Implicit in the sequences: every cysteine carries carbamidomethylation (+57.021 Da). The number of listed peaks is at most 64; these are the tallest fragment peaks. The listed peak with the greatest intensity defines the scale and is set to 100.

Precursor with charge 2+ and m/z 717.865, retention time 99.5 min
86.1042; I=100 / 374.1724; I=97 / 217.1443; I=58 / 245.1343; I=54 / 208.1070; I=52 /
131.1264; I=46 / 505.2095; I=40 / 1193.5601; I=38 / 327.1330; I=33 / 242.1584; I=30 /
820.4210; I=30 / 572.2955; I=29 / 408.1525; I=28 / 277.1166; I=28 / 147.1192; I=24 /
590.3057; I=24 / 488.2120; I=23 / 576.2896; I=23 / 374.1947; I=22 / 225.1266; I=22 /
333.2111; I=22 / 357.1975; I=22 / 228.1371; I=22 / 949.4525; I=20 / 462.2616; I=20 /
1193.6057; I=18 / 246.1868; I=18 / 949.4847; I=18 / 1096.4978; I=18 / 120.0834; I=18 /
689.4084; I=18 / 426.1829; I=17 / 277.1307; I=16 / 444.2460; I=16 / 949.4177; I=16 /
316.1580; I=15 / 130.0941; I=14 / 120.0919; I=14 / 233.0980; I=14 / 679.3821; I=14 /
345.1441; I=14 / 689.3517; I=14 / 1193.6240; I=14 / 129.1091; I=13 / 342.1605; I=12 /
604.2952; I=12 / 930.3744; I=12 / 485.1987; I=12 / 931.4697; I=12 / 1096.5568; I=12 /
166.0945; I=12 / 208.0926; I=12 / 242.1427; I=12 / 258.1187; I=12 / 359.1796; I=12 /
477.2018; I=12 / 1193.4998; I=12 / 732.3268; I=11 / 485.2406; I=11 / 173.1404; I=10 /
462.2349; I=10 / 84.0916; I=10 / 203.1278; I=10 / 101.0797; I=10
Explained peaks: 246.1868 is y2 +VK; 333.2111 is y3 +S; 462.2616 is y4 +E; 590.3057 is y5 +Q; 689.4084 is y6 +V; 820.4210 is y7 +M; 949.4525 is y8 +E; 1096.5568 is y9 +F; 1193.6057 is y10 +P; 242.1427 is b2 +IQ; 444.2460 is y4-H2O; 572.2955 is y5-H2O; 931.4697 is y8-H2O; 225.1266 is b2-NH3; 327.1330 is int QES-H2O; 345.1441 is int QES; 359.1796 is int MVQ; 374.1724 is int PFE; 488.2120 is int EMVQ; 505.2095 is int PFEM; 120.0834 is immonium F
Best hit: IQPFEMVQESVK, probability 99%
Calculated monoisotopic mass: 1433.7225 Da | Backbone bonds with an ion: 9 of 11 | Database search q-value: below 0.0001 | Order taken from the database: I1-Q2, V11-K12

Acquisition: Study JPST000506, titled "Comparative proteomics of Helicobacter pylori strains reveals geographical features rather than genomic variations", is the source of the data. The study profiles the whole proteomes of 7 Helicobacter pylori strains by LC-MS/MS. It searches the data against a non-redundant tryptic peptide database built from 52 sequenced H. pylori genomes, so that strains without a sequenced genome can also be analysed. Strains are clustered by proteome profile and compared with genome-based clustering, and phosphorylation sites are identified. Conditions of this sample: organism: Helicobacter pylori. The digesting enzyme was trypsin.